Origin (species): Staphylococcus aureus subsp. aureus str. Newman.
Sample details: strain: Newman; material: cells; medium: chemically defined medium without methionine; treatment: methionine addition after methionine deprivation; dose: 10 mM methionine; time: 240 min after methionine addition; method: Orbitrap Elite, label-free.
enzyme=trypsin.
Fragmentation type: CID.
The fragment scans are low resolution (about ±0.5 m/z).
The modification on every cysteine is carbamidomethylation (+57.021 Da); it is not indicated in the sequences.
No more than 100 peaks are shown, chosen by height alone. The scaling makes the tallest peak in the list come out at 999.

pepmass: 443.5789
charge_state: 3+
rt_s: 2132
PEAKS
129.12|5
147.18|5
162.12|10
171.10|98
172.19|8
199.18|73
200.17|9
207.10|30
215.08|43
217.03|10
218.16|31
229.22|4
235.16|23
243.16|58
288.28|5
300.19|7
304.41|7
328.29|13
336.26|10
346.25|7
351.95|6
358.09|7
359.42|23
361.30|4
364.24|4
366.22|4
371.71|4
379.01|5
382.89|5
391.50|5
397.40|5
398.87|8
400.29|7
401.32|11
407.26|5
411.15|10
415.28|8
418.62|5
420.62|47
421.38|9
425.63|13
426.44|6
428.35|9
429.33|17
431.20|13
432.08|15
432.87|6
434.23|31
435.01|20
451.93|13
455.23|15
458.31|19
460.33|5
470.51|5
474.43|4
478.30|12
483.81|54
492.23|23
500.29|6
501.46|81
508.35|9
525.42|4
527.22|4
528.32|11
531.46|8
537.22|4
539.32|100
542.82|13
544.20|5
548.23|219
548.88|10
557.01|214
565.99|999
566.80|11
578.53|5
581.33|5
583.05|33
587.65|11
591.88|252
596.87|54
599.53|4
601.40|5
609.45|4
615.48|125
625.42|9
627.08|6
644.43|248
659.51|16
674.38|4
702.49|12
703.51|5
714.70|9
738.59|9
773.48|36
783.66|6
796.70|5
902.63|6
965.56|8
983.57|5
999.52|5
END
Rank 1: VVEVTVGHTPYK
Confidence in the match: very strong
Also possible: none in contention
Formula: C61H97N15O18
Calculated monoisotopic mass: 1327.7136 Da
Mass error: +1.0 ppm
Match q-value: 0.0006
Precursor neutral mass: 1327.715 Da
Residues whose order the peaks leave open: E3-V6, G7-Y11
Peak annotations:
m/z 235.16: y6 3+
m/z 565.99: y10 2+
m/z 615.48: y11 2+ +V
m/z 199.18: b2 +VV
m/z 591.88: b11 2+
m/z 492.23: y9-H2O 2+
m/z 557.01: y10-H2O 2+
m/z 583.05: b11-H2O 2+
m/z 171.10: a2
m/z 501.46: y9 2+ or b10-H2O 2+